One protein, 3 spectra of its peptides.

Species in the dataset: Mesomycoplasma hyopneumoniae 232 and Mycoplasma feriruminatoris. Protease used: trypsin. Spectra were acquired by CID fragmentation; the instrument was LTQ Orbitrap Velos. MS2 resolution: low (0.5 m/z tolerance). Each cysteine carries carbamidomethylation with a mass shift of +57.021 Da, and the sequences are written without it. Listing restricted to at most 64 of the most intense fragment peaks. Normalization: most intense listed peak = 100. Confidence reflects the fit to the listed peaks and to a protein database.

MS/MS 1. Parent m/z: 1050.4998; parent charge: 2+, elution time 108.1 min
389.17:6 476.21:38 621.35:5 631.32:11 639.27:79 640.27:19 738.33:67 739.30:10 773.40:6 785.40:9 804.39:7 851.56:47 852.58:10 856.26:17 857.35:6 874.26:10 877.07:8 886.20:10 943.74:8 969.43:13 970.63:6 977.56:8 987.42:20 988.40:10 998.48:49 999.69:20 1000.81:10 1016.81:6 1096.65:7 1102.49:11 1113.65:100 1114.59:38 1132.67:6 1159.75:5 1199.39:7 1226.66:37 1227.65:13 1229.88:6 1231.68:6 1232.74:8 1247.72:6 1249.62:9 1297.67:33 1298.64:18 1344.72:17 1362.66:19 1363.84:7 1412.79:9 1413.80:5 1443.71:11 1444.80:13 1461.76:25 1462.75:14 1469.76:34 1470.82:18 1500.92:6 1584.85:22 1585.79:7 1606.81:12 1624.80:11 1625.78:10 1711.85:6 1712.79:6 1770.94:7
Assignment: TLDWDGDALDFLVYSNQK (secure)
Assignments:
389.17 6 y3
476.21 38 y4
621.35 5 y5-18
631.32 11 b5
639.27 79 y5
640.27 19 y5+i
738.33 67 y6
739.30 10 y6+i
773.40 6 ?
785.40 9 b7-18
804.39 7 ?
851.56 47 y7
852.58 10 y7+i
856.26 17 b8-18
857.35 6 b8-18+i
874.26 10 b8
877.07 8 y15-18(2+)
886.20 10 y15(2+)
943.74 8 y16(2+)
969.43 13 b9-18
970.63 6 ?
977.56 8 ?
987.42 20 b9
988.40 10 b9+i
998.48 49 y8
999.69 20 ?
1000.81 10 ?
1016.81 6 ?
1096.65 7 y9-17
1102.49 11 b10
1113.65 100 y9
1114.59 38 y9+i
1132.67 6 ?
1159.75 5 ?
1199.39 7 ?
1226.66 37 y10
1227.65 13 y10+i
1229.88 6 ?
1231.68 6 b11-18
1232.74 8 ?
1247.72 6 ?
1249.62 9 b11
1297.67 33 y11
1298.64 18 y11+i
1344.72 17 b12-18
1362.66 19 b12
1363.84 7 b12+i
1412.79 9 y12
1413.80 5 y12+i
1443.71 11 b13-18
1444.80 13 ?
1461.76 25 b13
1462.75 14 b13+i
1469.76 34 y13
1470.82 18 y13+i
1500.92 6 ?
1584.85 22 y14
1585.79 7 y14+i
1606.81 12 b14-18
1624.80 11 b14
1625.78 10 b14+i
1711.85 6 b15
1712.79 6 b15+i
1770.94 7 y15

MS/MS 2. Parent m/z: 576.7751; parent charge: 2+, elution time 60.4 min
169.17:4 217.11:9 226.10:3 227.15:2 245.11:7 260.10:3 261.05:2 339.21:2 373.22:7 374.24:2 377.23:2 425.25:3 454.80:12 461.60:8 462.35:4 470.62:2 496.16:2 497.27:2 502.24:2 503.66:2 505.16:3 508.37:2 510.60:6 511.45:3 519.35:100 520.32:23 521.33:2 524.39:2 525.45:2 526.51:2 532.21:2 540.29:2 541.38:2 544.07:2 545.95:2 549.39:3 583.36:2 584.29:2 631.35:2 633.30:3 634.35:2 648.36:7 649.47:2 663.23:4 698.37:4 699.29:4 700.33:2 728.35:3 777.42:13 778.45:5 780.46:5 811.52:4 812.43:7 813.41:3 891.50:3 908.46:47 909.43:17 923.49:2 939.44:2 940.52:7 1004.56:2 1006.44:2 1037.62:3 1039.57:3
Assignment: LMMEQFPEK (secure)
Assignments:
169.17 4 ?
217.11 9 a2
226.10 3 ?
227.15 2 ?
245.11 7 b2
260.10 3 ?
261.05 2 ?
339.21 2 ?
373.22 7 y3
374.24 2 y3+i
377.23 2 ?
425.25 3 ?
454.80 12 y7(2+)
461.60 8 ?
462.35 4 ?
470.62 2 ?
496.16 2 ?
497.27 2 ?
502.24 2 ?
503.66 2 ?
505.16 3 b4
508.37 2 ?
510.60 6 ?
511.45 3 ?
519.35 100 ?
520.32 23 y4
521.33 2 y4+i
524.39 2 ?
525.45 2 ?
526.51 2 ?
532.21 2 ?
540.29 2 ?
541.38 2 ?
544.07 2 ?
545.95 2 ?
549.39 3 ?
583.36 2 ?
584.29 2 ?
631.35 2 y5-17
633.30 3 b5
634.35 2 b5+i
648.36 7 y5
649.47 2 y5+i
663.23 4 ?
698.37 4 ?
699.29 4 ?
700.33 2 ?
728.35 3 ?
777.42 13 y6
778.45 5 y6+i
780.46 5 b6
811.52 4 ?
812.43 7 ?
813.41 3 ?
891.50 3 y7-17
908.46 47 y7
909.43 17 y7+i
923.49 2 ?
939.44 2 ?
940.52 7 ?
1004.56 2 ?
1006.44 2 b8
1037.62 3 ?
1039.57 3 y8

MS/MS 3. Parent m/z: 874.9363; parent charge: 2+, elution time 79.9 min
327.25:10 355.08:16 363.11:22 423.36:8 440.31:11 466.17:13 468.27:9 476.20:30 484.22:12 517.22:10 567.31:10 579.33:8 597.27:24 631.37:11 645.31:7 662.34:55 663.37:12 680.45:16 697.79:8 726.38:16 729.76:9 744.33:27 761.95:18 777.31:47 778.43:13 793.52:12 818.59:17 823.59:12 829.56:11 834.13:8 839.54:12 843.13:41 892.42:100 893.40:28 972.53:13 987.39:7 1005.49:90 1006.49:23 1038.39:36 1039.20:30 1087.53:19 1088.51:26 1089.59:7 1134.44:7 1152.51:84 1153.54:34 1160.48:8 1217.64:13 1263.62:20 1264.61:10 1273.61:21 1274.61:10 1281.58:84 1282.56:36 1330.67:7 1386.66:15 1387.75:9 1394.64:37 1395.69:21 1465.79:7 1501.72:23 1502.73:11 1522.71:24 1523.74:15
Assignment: LLGALEM[Oxidation]IDDGEIDTK (secure)
Assignments:
327.25 10 a4
355.08 16 ?
363.11 22 y3
423.36 8 ?
440.31 11 a5
466.17 13 ?
468.27 9 b5
476.20 30 y4
484.22 12 ?
517.22 10 ?
567.31 10 ?
579.33 8 b6-18
597.27 24 b6
631.37 11 ?
645.31 7 y6-17
662.34 55 y6
663.37 12 y6+i
680.45 16 ?
697.79 8 y12(2+)
726.38 16 b7-18
729.76 9 ?
744.33 27 b7
761.95 18 y14(2+)
777.31 47 y7
778.43 13 y7+i
793.52 12 ?
818.59 17 y15(2+)
823.59 12 ?
829.56 11 ?
834.13 8 ?
839.54 12 b8-18
843.13 41 ?
892.42 100 y8
893.40 28 y8+i
972.53 13 b9
987.39 7 y9-18
1005.49 90 y9
1006.49 23 y9+i
1038.39 36 ?
1039.20 30 ?
1087.53 19 b10
1088.51 26 ?
1089.59 7 ?
1134.44 7 y10-18
1152.51 84 y10
1153.54 34 y10+i
1160.48 8 ?
1217.64 13 ?
1263.62 20 ?
1264.61 10 ?
1273.61 21 b12
1274.61 10 b12+i
1281.58 84 y11
1282.56 36 y11+i
1330.67 7 ?
1386.66 15 b13
1387.75 9 b13+i
1394.64 37 y12
1395.69 21 y12+i
1465.79 7 y13
1501.72 23 b14
1502.73 11 b14+i
1522.71 24 y14
1523.74 15 y14+i

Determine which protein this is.
Inorganic pyrophosphatase (ppa, Q5ZZT5, Mesomycoplasma hyopneumoniae).

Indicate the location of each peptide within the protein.
TLDWDGDALDFLVYSNQK (51-68), LLGALEMIDDGEIDTK (79-94), LMMEQFPEK (174-182).

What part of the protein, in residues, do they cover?
43 of 185 residues covered (23%).